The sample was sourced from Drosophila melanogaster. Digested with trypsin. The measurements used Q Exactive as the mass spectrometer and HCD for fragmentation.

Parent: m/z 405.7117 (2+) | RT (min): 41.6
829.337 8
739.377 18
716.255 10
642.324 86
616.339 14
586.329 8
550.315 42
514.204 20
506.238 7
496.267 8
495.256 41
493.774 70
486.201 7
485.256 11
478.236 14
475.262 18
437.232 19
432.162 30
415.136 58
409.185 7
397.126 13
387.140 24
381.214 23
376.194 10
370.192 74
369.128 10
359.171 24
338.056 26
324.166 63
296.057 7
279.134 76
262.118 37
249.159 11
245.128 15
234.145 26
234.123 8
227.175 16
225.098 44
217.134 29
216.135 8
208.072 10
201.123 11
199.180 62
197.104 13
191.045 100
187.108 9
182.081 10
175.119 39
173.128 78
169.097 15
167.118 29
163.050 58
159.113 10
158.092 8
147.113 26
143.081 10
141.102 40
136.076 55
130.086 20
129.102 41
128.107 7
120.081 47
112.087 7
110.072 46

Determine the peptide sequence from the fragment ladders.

Taking the precursor at m/z 405.7117 with its charge of 2+, we get a neutral mass of 809.409 Da.

The y series goes from the C-terminus, and its starting value is water plus a proton (19.018):
y1 147.113: +128.095 = K
y2 234.145: +87.032 = S
y3 381.214: +147.069 = F
y4 495.256: +114.042 = N
y5 642.324: +147.068 = F
y6 739.377: +97.053 = P
From: last y ion; to: whole peptide (MH+); difference: 71.04 = A

So the match is APFNFSK, and its mass works out to 809.407 Da.

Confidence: very high
Peak labels: 147.11: y1 +K | 234.15: y2 +S | 381.21: y3 +F | 495.26: y4 +N | 642.32: y5 +F | 739.38: y6 +P | 370.19: y6++ | 169.10: b2 +AP | 129.10: y1-H2O | 130.09: y1-NH3 | 216.14: y2-H2O | 141.10: a2 | 359.17: internal PFN | 409.19: internal FNF | 506.24: internal PFNF | 120.08: F immonium